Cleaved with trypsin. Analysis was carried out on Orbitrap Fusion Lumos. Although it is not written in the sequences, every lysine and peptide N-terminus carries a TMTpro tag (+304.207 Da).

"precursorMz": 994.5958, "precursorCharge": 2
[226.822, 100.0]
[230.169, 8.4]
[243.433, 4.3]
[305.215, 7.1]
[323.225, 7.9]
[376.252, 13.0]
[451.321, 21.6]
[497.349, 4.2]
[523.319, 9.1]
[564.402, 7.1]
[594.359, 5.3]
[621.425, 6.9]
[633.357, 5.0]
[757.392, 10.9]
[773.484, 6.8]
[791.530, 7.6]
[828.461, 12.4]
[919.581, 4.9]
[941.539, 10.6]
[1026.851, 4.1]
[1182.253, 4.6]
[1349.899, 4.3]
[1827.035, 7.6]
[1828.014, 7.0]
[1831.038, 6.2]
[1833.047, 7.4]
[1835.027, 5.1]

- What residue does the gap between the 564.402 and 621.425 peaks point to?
  The residue mass of glycine (G) is 57.021, which matches the gap of 57.023.

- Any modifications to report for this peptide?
  No, nothing to report.

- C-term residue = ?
  K (lysine).

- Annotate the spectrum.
  305.215 -> intact tag, 376.252 -> b1, 451.321 -> y1, 523.319 -> b2, 564.402 -> y2, 594.359 -> b3, 621.425 -> y3, 791.530 -> y5, 828.461 -> b5, 919.581 -> y6, 941.539 -> b6

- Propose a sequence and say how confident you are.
  * AFAAYLQQGLGLK: 99%

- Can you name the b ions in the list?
  b1, b2, b3, b5 and b6.

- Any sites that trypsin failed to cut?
  Zero missed sites.